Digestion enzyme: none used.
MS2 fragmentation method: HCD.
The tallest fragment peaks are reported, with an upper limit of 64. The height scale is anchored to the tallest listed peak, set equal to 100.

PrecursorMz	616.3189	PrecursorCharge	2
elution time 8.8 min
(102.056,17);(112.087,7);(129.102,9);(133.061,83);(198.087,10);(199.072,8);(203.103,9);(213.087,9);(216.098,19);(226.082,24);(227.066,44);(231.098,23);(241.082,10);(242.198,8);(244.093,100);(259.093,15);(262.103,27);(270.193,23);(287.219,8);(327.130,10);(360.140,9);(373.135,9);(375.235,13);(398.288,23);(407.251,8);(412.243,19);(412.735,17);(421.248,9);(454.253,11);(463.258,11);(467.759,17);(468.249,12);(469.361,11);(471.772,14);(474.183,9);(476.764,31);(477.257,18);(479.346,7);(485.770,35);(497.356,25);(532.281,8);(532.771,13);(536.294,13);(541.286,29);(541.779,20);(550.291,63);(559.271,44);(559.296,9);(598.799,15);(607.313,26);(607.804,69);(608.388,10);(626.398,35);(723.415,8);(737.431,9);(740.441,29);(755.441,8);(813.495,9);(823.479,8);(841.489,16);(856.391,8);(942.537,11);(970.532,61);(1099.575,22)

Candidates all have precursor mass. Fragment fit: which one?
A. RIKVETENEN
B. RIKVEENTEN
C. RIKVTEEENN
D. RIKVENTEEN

Choice D (RIKVENTEEN). b and y ions matched in the spectrum: 10 for A, 11 for B, 6 for C and 13 for D.

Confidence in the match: 99%
Ion assignments: 102.056 = imm E; 112.087 = imm R-NH3; 133.061 = y1; 198.087 = internal NT-H2O; 203.103 = internal TE-CO; 213.087 = internal TE-H2O; 216.098 = internal NT; 231.098 = internal TE; 241.082 = internal EE-H2O; 242.198 = a2; 244.093 = y2-H2O; 259.093 = internal EE; 262.103 = y2; 270.193 = b2; 360.140 = internal TEE; 373.135 = y3-H2O; 398.288 = b3; 412.243 = b7-H2O++; 412.735 = b7-NH3++; 421.248 = b7++; 469.361 = a4; 474.183 = y4-H2O; 476.764 = b8-H2O++; 477.257 = b8-NH3++; 479.346 = b4-H2O; 485.770 = b8++; 497.356 = b4; 541.286 = b9-H2O++; 541.779 = b9-NH3++; 550.291 = b9++; 607.313 = prec-H2O++; 607.804 = prec-NH3++; 608.388 = b5-H2O; 626.398 = b5; 723.415 = b6-NH3; 740.441 = b6; 813.495 = a7; 823.479 = b7-H2O; 841.489 = b7; 942.537 = a8; 970.532 = b8; 1099.575 = b9